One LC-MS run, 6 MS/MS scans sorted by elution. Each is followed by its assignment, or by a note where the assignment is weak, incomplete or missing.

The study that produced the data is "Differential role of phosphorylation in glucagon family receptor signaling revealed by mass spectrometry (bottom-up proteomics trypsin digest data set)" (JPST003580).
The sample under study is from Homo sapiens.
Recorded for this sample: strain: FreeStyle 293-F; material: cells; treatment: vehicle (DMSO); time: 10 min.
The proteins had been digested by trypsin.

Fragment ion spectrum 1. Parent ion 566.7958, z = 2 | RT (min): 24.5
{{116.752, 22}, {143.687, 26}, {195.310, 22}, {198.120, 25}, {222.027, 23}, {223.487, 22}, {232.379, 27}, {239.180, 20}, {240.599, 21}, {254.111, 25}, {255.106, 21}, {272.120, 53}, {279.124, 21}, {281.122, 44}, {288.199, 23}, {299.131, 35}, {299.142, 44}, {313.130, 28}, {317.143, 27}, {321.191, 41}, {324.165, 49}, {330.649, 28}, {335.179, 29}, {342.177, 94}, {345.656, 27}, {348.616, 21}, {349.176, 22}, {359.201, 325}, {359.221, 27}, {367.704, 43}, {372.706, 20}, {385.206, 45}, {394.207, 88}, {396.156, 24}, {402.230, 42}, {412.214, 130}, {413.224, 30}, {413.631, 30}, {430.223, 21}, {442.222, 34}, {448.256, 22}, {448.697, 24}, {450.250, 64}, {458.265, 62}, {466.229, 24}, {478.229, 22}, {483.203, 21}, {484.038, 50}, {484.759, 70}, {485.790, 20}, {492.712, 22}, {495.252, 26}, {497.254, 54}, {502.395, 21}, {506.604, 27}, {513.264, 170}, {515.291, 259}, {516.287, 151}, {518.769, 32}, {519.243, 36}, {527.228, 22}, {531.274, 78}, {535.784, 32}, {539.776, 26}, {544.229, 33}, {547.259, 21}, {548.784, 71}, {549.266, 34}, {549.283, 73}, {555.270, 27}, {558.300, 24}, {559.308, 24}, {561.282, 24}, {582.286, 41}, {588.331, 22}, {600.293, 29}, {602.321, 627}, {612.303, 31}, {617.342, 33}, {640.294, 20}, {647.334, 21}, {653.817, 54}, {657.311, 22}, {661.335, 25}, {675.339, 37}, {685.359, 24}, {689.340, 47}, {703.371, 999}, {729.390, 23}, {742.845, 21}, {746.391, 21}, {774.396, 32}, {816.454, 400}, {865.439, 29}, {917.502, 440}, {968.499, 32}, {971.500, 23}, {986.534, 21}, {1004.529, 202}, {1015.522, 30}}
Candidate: unassigned

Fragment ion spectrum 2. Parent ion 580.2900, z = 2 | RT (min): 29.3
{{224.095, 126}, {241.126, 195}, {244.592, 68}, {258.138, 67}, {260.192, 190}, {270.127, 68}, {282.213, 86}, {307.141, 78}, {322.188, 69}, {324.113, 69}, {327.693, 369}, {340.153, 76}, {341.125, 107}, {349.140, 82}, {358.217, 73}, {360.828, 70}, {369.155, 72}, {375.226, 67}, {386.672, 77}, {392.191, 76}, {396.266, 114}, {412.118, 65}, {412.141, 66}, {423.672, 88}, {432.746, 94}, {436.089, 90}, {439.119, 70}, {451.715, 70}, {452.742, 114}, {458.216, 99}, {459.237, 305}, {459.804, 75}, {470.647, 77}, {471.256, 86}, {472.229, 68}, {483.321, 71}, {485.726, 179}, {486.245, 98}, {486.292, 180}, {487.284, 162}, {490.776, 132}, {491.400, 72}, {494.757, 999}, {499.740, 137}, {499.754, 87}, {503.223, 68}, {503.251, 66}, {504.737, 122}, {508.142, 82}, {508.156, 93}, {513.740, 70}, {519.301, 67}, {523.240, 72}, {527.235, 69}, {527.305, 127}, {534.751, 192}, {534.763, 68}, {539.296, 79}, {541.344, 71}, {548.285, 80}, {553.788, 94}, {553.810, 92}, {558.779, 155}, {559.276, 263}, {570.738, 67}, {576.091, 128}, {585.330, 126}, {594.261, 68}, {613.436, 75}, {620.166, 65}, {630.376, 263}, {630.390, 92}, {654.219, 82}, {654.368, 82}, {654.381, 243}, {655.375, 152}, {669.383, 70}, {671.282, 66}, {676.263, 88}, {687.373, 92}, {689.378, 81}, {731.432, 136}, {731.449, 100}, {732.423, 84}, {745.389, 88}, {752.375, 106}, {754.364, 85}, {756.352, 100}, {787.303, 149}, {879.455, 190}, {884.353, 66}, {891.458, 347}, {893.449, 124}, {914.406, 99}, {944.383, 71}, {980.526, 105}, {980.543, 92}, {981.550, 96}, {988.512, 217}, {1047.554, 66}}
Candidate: no confident match

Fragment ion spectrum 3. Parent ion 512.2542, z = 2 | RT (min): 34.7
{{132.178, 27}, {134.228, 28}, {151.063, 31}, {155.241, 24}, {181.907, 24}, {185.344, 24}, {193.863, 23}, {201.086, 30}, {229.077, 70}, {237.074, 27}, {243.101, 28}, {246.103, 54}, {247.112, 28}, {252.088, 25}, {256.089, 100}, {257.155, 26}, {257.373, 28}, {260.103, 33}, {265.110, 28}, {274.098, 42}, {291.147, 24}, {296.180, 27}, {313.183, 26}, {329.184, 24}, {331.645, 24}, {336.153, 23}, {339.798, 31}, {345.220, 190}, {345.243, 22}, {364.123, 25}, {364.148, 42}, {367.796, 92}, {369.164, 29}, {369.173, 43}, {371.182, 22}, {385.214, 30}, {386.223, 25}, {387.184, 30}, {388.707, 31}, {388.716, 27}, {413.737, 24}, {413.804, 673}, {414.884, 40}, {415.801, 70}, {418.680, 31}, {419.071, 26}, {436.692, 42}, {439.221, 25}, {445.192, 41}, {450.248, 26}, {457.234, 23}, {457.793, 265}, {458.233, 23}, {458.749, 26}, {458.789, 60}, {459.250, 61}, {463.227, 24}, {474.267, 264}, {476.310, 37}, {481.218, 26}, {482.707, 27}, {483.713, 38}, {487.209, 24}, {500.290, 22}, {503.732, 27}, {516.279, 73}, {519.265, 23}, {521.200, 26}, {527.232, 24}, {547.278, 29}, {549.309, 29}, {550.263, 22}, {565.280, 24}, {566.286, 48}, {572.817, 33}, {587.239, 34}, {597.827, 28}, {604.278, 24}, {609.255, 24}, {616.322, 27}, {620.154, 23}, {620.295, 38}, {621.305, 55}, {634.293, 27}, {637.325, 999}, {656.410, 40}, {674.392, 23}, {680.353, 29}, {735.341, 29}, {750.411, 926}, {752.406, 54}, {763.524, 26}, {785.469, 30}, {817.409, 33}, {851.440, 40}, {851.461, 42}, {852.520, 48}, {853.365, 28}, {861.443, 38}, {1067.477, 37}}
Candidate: DGTLASKM(ox)GK
Assignment confidence: 90%
Alternative assignments: n/a
Modifications: oxidation on M8 | Error: -12.5 ppm | Order not shown by the fragments: D1-G2, S6-K10
Matched peaks:
y5: 566.286
y6: 637.325
y7: 750.411
y8: 851.461
b3: 274.098
b4: 387.184
b5: 458.233
y6-NH3: 620.295
b3-H2O: 256.089
b4-H2O: 369.173
b6-H2O: 527.232
a3: 246.103

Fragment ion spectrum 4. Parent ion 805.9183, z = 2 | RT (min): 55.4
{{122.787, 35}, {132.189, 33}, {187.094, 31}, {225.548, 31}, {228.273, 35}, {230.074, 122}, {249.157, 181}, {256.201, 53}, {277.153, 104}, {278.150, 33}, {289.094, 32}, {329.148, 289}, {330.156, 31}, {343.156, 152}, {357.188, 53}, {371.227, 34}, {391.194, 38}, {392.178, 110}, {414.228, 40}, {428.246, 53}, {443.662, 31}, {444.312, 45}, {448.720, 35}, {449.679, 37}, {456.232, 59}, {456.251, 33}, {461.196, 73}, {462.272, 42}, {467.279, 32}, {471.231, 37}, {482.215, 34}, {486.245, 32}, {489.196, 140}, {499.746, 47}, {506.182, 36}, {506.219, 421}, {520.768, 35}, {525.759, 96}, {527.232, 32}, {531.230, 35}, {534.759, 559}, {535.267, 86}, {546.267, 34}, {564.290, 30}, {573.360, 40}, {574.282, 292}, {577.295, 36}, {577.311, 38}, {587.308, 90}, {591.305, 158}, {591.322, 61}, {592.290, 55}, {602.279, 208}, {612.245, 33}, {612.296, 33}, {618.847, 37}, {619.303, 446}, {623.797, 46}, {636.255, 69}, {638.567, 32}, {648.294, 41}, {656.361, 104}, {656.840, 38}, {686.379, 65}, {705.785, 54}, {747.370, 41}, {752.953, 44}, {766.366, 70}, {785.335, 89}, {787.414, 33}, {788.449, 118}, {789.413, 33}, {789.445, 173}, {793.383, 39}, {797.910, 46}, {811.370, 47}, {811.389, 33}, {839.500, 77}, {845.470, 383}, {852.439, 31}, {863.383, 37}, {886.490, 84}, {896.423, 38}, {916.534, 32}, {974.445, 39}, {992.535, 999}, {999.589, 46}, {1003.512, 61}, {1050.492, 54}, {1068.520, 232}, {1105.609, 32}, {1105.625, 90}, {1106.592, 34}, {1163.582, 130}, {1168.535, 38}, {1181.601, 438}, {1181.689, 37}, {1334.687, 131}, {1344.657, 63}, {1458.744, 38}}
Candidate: no peptide assigned

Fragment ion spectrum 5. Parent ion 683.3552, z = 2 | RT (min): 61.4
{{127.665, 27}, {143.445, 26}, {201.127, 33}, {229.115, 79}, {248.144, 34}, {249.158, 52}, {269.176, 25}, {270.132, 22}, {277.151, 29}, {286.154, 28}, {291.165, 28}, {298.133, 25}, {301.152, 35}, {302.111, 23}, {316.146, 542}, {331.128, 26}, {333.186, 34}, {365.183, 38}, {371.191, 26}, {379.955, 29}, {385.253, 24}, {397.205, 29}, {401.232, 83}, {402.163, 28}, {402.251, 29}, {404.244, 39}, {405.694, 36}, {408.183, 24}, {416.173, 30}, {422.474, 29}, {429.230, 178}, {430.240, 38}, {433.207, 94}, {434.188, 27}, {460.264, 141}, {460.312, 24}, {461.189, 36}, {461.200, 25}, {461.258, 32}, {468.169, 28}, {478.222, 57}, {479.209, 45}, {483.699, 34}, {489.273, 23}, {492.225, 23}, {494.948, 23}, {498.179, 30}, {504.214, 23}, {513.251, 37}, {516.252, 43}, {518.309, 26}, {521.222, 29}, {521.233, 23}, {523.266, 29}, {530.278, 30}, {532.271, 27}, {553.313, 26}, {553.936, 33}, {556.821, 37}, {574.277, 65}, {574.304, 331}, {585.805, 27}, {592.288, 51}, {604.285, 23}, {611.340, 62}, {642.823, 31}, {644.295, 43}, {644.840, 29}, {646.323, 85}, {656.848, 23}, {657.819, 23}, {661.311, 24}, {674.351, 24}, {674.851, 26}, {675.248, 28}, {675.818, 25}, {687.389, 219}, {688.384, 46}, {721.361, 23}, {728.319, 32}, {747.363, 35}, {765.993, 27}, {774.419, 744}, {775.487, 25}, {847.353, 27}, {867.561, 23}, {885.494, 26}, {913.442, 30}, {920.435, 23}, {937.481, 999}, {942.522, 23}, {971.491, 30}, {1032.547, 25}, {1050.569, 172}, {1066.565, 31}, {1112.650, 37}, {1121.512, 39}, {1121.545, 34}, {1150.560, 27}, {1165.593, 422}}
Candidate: not identified

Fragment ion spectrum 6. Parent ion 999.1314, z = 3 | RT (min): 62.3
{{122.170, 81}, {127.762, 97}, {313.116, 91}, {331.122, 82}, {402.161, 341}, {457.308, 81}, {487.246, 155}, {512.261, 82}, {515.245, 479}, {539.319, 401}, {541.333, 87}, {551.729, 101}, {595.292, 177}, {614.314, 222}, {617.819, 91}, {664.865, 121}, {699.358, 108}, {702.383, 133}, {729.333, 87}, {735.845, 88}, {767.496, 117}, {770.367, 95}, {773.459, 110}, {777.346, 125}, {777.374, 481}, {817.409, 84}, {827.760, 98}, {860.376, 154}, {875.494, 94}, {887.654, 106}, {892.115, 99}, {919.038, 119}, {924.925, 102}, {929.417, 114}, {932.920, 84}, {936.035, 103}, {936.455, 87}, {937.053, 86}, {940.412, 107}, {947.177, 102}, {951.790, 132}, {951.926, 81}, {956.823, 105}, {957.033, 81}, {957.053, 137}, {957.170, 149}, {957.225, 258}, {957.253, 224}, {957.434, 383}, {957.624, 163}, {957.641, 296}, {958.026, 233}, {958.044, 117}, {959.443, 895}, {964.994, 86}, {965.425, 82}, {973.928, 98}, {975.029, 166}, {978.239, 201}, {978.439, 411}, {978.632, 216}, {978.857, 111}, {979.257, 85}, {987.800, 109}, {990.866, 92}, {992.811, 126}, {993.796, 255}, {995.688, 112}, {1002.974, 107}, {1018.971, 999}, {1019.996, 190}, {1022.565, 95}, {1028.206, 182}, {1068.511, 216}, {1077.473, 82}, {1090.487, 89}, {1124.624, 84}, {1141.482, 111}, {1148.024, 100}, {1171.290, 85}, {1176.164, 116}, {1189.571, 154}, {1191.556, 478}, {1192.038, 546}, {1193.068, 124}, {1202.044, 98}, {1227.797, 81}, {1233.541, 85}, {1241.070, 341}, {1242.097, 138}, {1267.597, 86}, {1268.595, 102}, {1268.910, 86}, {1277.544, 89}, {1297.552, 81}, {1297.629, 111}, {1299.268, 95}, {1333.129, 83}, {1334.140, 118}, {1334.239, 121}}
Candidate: SGDAAIVDMVPGKPMC(cam)VESFSDYPPLGR
Assignment confidence: 90%
Alternative assignments: n/a
Modifications: carbamidomethylation on C16 | Error: -6.7 ppm | Order not shown by the fragments: S1-A4, P11-V17, S19-S21, P25-R28
Matched peaks:
y5: 539.319
y6: 702.383
y7: 817.409
y11: 1267.597
y18^2+: 1018.971
y19^2+: 1068.511
y21^2+: 1191.556
y22^2+: 1241.070
y23^2+: 1297.629
y24^2+: 1333.129
b4: 331.122
b5: 402.161
b6: 515.245
b7: 614.314
b8: 729.333
b9: 860.376
b10: 959.443
b18^2+: 929.417
b24^2+: 1277.544
y16-H2O^2+: 932.920
b4-H2O: 313.116
a6: 487.246
y11 isotope: 1268.595